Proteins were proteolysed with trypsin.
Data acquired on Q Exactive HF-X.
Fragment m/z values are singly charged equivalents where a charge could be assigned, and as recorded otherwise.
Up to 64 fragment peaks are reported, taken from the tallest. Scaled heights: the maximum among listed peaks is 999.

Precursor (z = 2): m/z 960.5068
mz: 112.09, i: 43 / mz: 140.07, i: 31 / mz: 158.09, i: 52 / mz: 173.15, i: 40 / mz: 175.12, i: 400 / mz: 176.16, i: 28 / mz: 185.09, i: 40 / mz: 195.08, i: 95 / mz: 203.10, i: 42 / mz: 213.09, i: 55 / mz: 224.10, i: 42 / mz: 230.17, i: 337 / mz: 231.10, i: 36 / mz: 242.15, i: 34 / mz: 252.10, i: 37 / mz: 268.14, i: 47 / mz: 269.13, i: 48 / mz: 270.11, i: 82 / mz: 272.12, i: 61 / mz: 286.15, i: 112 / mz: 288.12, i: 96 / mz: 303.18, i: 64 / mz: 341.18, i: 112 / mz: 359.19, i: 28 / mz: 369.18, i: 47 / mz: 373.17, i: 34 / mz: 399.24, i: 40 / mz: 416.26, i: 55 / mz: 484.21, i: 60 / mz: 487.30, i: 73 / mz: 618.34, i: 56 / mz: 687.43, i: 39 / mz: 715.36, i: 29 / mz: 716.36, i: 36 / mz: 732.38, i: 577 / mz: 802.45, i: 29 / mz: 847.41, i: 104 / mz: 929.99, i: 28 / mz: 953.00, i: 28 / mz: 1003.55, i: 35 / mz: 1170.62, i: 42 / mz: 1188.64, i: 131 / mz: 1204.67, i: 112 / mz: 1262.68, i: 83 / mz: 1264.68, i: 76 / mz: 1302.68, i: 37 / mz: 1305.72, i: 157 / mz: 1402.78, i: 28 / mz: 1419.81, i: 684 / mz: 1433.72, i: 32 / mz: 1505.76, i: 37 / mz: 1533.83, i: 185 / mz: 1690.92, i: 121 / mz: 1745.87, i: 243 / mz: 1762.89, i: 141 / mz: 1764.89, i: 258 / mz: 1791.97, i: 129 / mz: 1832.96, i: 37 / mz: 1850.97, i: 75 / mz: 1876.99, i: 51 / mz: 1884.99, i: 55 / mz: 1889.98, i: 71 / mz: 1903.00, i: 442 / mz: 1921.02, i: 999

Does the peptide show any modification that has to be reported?
Yes, record a TMT 6/10/11-plex tag on K8.

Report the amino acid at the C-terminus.
R, arginine.

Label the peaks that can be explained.
175.12 y1 +R, 303.18 y2 +Q, 416.26 y3 +L, 487.30 y4 +A, 618.34 y5 +M, 732.38 y6 +N, 847.41 y7 +D, 1204.67 y8 +K[TMT6plex], 1305.72 y9 +T, 1533.83 y11 +DL, 231.10 b2 +ET, 288.12 b3 +G, 1188.64 b9, 1302.68 b10 +N, 1433.72 b11 +M, 158.09 y1-NH3, 286.15 y2-NH3, 399.24 y3-NH3, 715.36 y6-NH3, 213.09 b2-H2O, 270.11 b3-H2O, 369.18 b4-H2O, 484.21 b5-H2O, 1170.62 b9-H2O, 203.10 a2, 272.12 GVD internal, 373.17 TGVD internal, 687.43 DLTK[TMT6plex] internal, 112.09 immonium R-NH3, 230.17 cleaved tag

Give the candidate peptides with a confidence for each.
ETGVDLTK[TMT6plex]DNMALQR
Certainty: 99%

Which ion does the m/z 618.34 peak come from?
m/z 618.34 is identified as y5, representing the last 5 residues (MALQR), charge 1+.

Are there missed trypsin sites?
Yes; the enzyme missed 1, after K8.

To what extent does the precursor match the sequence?
Error in ppm: +0.3 (calculated m/z 960.5065).

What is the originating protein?
Stress-70 protein, mitochondrial (HSPA9, P38646), residues 293 to 307.